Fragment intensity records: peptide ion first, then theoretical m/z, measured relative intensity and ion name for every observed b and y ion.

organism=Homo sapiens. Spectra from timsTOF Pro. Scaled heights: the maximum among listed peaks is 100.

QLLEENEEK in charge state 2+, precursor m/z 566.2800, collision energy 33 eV
276.155 68% "y2"; 355.234 54% "b3"; 405.198 82% "y3"; 519.241 75% "y4"; 648.284 98% "y5";
777.326 100% "y6"; 890.410 19% "y7"; 1003.494 36% "y8"

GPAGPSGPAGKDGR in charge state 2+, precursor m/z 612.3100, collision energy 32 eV
347.167 90% "y3"; 532.284 79% "y5"; 603.321 79% "y6"; 692.336 88% "b9"; 700.374 67% "y7";
757.395 100% "y8"; 941.480 37% "y10"; 998.501 61% "y11"; 1069.538 82% "y12"

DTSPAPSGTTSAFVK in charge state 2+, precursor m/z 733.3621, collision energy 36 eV
401.167 38% "b4"; 472.204 60% "b5"; 652.366 48% "y6"; 753.414 41% "y7"; 810.436 24% "y8";
814.358 40% "b9"; 897.468 49% "y9"; 994.520 100% "y10"; 1065.557 36% "y11"; 1162.610 46% "y12";
1220.543 31% "b13"

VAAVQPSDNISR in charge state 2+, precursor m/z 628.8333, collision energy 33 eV
242.150 15% "b3"; 262.151 15% "y2"; 375.235 9% "y3"; 469.277 32% "b5"; 489.278 25% "y4";
604.305 9% "y5"; 691.337 31% "y6"; 788.390 100% "y7"; 916.448 47% "y8"; 1015.517 11% "y9";
1086.554 14% "y10"

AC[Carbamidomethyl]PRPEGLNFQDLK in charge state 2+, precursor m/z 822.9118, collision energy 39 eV
260.197 59% "y2"; 375.224 99% "y3"; 485.229 82% "b4"; 764.394 100% "y6"; 768.346 32% "b7";
995.473 54% "b9"; 1142.541 38% "b10"; 1385.627 80% "b12"

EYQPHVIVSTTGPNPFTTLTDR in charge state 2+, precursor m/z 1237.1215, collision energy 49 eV
706.373 68% "y6"; 754.352 73% "b6"; 867.436 100% "b7"; 1319.659 85% "y12"; 1420.707 36% "y13"

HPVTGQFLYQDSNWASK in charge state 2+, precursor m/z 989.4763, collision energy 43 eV
235.119 74% "b2"; 305.182 75% "y3"; 491.261 65% "y4"; 605.304 78% "y5"; 692.336 100% "y6";
807.363 83% "y7"; 880.468 76% "b8"; 1043.531 35% "b9"; 1171.589 42% "b10"